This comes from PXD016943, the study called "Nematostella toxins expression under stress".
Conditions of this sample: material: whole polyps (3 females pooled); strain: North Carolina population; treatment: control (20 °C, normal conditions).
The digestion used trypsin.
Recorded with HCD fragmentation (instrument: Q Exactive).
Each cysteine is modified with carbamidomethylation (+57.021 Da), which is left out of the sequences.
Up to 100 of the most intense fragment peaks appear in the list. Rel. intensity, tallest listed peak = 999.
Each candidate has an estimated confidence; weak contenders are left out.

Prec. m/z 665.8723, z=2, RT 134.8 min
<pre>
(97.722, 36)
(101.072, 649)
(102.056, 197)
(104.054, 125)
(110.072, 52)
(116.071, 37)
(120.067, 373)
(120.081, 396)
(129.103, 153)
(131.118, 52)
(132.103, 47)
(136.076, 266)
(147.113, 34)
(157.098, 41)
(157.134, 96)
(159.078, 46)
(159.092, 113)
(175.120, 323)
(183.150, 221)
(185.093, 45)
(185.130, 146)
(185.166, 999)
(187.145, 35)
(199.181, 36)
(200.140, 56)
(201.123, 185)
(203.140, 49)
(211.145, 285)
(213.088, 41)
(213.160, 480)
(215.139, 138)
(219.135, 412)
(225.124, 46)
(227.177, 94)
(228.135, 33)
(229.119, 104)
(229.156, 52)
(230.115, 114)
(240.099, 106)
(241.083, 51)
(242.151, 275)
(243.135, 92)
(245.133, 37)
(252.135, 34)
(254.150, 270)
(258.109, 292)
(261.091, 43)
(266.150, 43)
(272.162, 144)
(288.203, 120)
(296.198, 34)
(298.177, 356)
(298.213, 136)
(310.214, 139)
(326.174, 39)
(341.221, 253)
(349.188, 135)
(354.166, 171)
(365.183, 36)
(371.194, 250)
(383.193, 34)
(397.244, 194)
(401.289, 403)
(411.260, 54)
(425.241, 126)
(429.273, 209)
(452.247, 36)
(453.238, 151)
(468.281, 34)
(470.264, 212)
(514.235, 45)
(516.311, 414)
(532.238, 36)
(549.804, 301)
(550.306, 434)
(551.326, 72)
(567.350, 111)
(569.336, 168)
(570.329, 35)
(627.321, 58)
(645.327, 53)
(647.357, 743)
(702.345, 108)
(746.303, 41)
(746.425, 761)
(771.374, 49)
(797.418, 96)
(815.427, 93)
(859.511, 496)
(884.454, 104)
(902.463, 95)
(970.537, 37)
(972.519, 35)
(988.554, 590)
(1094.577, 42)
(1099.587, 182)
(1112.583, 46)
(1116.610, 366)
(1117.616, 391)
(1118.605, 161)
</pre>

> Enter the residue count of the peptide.
It has 13 residues.

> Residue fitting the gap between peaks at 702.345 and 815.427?
That is a gap of 113.082, so it matches leucine or isoleucine (L/I) (residue mass 113.084).

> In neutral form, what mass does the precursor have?
Computed: 1329.730 Da. Method: (m/z − 1.00728) × 2.

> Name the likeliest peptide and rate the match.
GTLMELGISPIVT - very strong

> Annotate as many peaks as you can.
120.067 is y1 +T; 219.135 is y2 +V; 429.273 is y4 +PI; 516.311 is y5 +S; 159.078 is b2 +GT; 272.162 is b3 +L; 532.238 is b5 +ME; 645.327 is b6 +L; 702.345 is b7 +G; 815.427 is b8 +I; 902.463 is b9 +S; 1112.583 is b11 +PI; 102.056 is y1-H2O; 201.123 is y2-H2O; 411.260 is y4-H2O; 254.150 is b3-H2O; 514.235 is b5-H2O; 627.321 is b6-H2O; 797.418 is b8-H2O; 884.454 is b9-H2O; 1094.577 is b11-H2O; 104.054 is immonium M

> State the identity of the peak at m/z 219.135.
Identity of m/z 219.135: y2 - the last 2 residues (VT), charge 1+.

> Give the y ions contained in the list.
y1, y2, y4 and y5.

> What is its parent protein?
Translocon Sec61/SecY plug domain-containing protein (NEMVEDRAFT_v1g190623, A7SJW4), residues 74 to 86.